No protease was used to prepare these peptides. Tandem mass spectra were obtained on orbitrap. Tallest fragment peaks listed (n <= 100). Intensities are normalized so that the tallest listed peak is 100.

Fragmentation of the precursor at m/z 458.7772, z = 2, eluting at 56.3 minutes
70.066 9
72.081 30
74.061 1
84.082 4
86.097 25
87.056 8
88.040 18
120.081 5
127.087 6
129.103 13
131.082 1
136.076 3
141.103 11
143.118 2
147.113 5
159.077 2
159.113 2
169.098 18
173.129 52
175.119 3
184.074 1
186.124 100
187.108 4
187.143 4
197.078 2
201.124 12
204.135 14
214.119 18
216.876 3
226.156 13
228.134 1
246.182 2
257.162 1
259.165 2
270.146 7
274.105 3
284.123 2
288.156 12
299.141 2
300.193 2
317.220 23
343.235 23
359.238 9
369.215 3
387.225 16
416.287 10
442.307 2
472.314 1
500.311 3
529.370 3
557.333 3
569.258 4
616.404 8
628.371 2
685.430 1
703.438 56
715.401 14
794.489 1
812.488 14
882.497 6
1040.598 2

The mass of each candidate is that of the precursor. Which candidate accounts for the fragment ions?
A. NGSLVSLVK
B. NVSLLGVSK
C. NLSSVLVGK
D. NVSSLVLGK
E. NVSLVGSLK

Select D (NVSSLVLGK). Compare the matched b and y ions: 2 for A, 4 for B, 4 for C, 8 for D and 4 for E.

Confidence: very high, 99%
Ion assignments: 186.124 (a2), 703.438 (y7), 173.129 (internal-SL-CO), 72.081 (V immonium), 86.097 (L/I immonium), 317.220 (y3), 214.119 (b2), 387.225 (internal-VSSL), 204.135 (y2), 129.103 (y1-H2O), 288.156 (internal-SSL), 201.124 (internal-SL), 416.287 (y4), 616.404 (y6), 87.056 (a1), 270.146 (internal-SSL-H2O), 147.113 (y1), 187.108 (y2-NH3), 84.082 (K-NH3 immonium), 529.370 (y5), 300.193 (y3-NH3), 284.123 (b3-NH3), 685.430 (y7-H2O)